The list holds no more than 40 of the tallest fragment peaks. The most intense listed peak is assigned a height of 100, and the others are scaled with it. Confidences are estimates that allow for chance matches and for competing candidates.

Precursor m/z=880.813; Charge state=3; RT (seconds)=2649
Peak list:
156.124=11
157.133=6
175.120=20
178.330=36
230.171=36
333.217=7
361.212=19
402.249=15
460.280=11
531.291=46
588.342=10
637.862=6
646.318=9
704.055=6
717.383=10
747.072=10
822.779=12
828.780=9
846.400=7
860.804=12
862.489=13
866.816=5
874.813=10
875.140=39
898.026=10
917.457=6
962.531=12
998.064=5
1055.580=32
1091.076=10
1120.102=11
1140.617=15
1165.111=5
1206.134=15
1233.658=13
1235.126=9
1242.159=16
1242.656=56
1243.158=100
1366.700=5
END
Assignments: y1 175.120; intact tag 230.171; a1 333.217; b1 361.212; y3 402.249; b2 460.280; y4 531.291; b3 588.342; b7^2 637.862; y5 646.318; b4 717.383; y7 846.400; y10^2 862.489; p-H2O^3 874.813; p-NH3^3 875.140; b9^2 898.026; b6 917.457; y12^2 962.531; b11^2 998.064; b12^2 1055.580; y14^2 1091.076; b13^2 1120.102; y15^2 1140.617; b15^2 1233.658
Putative peptide: (+229.16)-MVQEAEK(+229.16)YK(+229.16)AEDEVQR - 0.99
Theoretical neutral mass: 2639.4197 Da
Cleavages seen: 11 of 15
Protein's organism: Homo sapiens
Stretches of unproven order: A5-E6, Y8-K9, A10-E11, V14-Q15

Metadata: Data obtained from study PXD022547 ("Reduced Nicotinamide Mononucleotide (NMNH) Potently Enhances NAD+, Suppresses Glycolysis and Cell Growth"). The sample originates from Homo sapiens. The sample: material: cultured cells. Peptides were produced with trypsin as the protease. Acquisition details: instrument Orbitrap Fusion Lumos, fragmentation HCD.